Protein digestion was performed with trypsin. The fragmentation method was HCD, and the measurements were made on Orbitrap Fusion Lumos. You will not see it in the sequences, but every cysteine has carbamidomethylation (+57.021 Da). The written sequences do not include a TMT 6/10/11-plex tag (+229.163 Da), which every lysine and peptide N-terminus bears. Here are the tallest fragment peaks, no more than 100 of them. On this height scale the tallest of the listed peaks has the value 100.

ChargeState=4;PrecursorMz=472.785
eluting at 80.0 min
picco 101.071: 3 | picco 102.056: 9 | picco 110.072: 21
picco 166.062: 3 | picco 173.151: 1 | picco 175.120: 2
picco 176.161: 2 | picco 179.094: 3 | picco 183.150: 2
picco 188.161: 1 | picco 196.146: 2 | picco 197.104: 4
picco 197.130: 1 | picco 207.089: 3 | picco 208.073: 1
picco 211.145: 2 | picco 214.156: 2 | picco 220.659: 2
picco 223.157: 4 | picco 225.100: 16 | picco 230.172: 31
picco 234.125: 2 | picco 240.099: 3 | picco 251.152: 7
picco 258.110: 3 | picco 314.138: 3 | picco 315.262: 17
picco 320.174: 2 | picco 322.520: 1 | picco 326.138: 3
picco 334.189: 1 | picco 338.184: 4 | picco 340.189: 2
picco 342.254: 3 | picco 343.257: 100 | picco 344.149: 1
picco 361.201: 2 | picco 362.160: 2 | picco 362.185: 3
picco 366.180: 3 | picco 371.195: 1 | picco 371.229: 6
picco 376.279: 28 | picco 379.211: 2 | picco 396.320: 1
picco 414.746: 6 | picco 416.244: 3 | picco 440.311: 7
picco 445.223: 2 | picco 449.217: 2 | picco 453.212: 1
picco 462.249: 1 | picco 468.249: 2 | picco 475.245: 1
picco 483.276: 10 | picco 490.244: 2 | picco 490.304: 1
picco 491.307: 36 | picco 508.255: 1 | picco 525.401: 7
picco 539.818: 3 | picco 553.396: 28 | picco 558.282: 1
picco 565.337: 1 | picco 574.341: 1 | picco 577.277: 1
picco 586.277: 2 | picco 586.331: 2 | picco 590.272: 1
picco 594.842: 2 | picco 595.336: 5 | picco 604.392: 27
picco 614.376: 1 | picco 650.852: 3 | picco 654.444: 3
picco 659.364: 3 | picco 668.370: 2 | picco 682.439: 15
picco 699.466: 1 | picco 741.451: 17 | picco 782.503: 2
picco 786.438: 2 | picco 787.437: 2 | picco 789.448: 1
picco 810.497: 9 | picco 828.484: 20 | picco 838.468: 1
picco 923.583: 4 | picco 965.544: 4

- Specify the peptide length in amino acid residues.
  Residues: 12.

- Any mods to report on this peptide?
  None.

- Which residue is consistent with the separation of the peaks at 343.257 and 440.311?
  gap=97.054; residue=proline (P); residue mass=97.053

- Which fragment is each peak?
    101.071 imm(Q)
  102.056 imm(E)
  110.072 imm(H)
  183.150 int(PL-CO)
  197.104 int(HS-CO)
  207.089 int(HS-H2O)
  211.145 int(PL)
  223.157 int(IH-CO)
  225.100 int(HS)
  230.172 tag ion
  240.099 int(EQ-H2O)
  251.152 int(IH)
  258.110 int(EQ)
  315.262 a(1)
  320.174 int(IHS-H2O)
  322.520 y(6)+++
  338.184 int(IHS)
  340.189 int(PLE)
  343.257 b(1)
  344.149 int(HSH-H2O)
  362.160 int(HSH)
  366.180 int(HLD)
  371.195 int(LEQ)
  371.229 y(4)++
  376.279 y(1)
  379.211 int(QIH)
  414.746 y(5)++
  440.311 b(2)
  453.212 int(SHLD)
  468.249 int(PLEQ)
  475.245 int(IHSH)
  483.276 y(6)++
  491.307 y(2)
  508.255 int(EQIH)
  525.401 a(3)
  539.818 y(7)++
  553.396 b(3)
  565.337 b(8)-H2O++
  574.341 b(8)++
  594.842 y(8)-H2O++
  595.336 y(8)-NH3++
  604.392 y(3)
  654.444 a(4)
  659.364 y(9)-H2O++
  668.370 y(9)++
  682.439 b(4)
  741.451 y(4)
  782.503 a(5)
  810.497 b(5)
  828.484 y(5)
  923.583 b(6)
  965.544 y(6)

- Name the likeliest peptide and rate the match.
  IPLEQIHSHLDK (secure)

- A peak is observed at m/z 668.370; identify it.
  That peak, m/z 668.370, is y(9)++: the last 9 residues (EQIHSHLDK), charge 2+.